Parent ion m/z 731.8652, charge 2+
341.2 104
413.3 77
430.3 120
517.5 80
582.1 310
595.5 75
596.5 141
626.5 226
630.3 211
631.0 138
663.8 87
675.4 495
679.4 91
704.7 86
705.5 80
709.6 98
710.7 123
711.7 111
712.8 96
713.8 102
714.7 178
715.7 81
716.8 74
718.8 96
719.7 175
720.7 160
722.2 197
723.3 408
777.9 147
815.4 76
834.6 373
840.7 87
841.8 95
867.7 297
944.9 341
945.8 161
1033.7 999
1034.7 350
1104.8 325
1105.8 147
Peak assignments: 1033.7 [y8], 517.5 [y8^2+], 1104.8 [y9 +A], 626.5 [y10^2+ +F], 430.3 [b4], 341.2 [b3-18], 413.3 [b4-17], 709.6 [b7-18], 723.3 [parent-18^2+], 1034.7 [y8 isotope], 1105.8 [y9 isotope]
Interpretation: NPFAPTVHFNYR
ID confidence: 0.90
Elemental formula: C69H95N19O17 | Theoretical neutral mass: 1461.7153 Da | Error: +0.4 ppm | Bond coverage: 3 of 11 | From protein: coproporphyrinogen oxidase (SELMODRAFT_131328, D8T3V0) | Location: 96-107 | Taxon: Selaginella moellendorffii | Observed mass: 1461.716 Da

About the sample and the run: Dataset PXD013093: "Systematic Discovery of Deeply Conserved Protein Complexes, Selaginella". Sample organism: Selaginella moellendorffii. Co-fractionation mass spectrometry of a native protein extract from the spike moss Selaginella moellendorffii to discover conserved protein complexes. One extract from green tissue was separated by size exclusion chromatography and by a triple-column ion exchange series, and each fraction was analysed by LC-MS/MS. Conditions of this sample: run type: fraction series; material: green tissue; extract: native protein extract, size exclusion chromatography; fraction: SEC fraction 26. Digestion: trypsin. Measurements were performed with Orbitrap Fusion Lumos as the instrument. Fragments were measured at unit resolution, so match them within 0.5 m/z.